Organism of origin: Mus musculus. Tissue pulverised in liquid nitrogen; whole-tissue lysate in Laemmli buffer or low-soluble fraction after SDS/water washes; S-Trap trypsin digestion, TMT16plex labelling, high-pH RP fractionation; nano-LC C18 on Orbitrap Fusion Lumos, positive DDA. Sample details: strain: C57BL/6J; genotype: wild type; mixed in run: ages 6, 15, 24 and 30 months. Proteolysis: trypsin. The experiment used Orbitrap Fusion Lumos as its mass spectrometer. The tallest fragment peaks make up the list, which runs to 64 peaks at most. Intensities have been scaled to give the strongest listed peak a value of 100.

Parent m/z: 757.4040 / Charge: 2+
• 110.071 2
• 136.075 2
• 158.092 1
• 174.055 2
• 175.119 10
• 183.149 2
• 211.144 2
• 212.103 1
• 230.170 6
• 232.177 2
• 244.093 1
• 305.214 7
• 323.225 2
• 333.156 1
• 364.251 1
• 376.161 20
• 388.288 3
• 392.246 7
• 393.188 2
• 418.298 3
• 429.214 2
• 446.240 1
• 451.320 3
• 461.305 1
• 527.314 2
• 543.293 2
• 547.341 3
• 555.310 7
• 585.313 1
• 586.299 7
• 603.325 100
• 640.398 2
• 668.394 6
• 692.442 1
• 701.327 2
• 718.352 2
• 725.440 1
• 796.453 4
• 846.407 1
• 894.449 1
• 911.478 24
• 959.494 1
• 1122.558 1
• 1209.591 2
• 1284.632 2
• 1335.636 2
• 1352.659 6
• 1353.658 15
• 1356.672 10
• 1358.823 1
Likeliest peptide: [+304.2071]-SYLQDPIW[+31.9898]R (prob. 90%)
Modified residues: a TMTpro tag on the N-terminus and dioxidation on W8
Monoisotopic mass: 1512.7897 Da
Error: +2.5 ppm
Bonds covered: 7 of 8
Observed mass: 1512.793 Da
Order not shown by the fragments: P6-I7
Fragment assignments: immonium Y at 136.08; y1-NH3 at 158.09; y1 at 175.12; int(PI-CO) at 183.15; int(PI) at 211.14; int(QD) at 244.09; tag ion at 305.21; a1 at 364.25; y2-NH3 at 376.16; b1 at 392.25; y2 at 393.19; int(PIW[+31.9898]) at 429.21; a2 at 527.31; b2 at 555.31; y4-H2O at 585.31; y4-NH3 at 586.30; y4 at 603.33; a3 at 640.40; b3 at 668.39; y5-NH3 at 701.33; y5 at 718.35; b4 at 796.45; y6 at 846.41; b5-NH3 at 894.45; b5 at 911.48; y7 at 959.49; y8 at 1122.56